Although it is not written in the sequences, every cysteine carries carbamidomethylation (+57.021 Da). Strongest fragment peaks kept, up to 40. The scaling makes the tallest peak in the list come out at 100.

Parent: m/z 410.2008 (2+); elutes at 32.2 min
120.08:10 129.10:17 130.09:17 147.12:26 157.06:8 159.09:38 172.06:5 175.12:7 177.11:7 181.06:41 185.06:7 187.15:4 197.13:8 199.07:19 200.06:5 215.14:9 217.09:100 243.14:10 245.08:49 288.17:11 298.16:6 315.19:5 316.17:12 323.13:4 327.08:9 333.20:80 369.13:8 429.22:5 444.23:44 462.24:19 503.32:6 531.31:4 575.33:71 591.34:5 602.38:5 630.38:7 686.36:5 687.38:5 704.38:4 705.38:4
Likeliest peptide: DELEWK (high)
Theoretical neutral mass: 818.3810 Da
Mass error: +7.3 ppm
Share of listed intensity explained: 72%
Cleavages seen: 5 of 5
Protein match: Phosducin-like protein 3 (PDCL3, Q9H2J4)
Protein positions: 192-197
Residues the ladder does not order: none
Interpreted peaks:
  129.10 y1-H2O
  130.09 y1-NH3
  147.12 y1
  159.09 imm(W)
  215.14 int(EL-CO)
  217.09 a2
  243.14 int(EL)
  245.08 b2
  315.19 y2-H2O
  316.17 y2-NH3
  333.20 y2
  429.22 int(LEW)
  444.23 y3-H2O
  462.24 y3
  575.33 y4
  686.36 y5-H2O
  704.38 y5

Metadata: The sample was sourced from Homo sapiens. Digestion: trypsin. The spectra were recorded with HCD fragmentation.